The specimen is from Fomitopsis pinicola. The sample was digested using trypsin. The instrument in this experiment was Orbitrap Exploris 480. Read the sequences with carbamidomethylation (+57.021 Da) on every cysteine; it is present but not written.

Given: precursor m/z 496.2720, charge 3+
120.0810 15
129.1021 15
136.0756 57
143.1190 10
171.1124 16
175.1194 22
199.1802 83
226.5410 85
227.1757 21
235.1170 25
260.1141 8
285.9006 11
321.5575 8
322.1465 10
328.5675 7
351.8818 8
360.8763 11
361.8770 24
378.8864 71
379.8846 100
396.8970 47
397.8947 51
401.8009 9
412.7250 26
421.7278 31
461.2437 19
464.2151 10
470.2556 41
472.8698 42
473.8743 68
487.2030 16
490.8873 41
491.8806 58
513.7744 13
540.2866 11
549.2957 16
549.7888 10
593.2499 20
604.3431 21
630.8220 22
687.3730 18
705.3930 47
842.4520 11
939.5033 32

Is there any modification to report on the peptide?
Negative.

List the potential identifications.
LLYASPHTGAVTTR
P(correct): 99%

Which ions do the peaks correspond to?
{"175.12": "y1 +R", "604.34": "y6", "705.39": "y7 +T", "842.45": "y8 +H", "421.73": "y8++", "939.50": "y9 +P", "470.26": "y9++", "513.77": "y10++ +S", "549.30": "y11++ +A", "630.82": "y12++ +Y", "687.37": "y13++ +L", "227.18": "b2 +LL", "412.73": "y8-H2O++", "461.24": "y9-H2O++", "540.29": "y11-H2O++", "199.18": "a2", "136.08": "immonium Y"}

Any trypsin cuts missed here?
No missed sites.

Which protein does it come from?
Dihydroorotate oxidase (FOMPIDRAFT_1124023, S8FDL3, Fomitopsis schrenkii), residues 30 to 43.

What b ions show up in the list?
b2.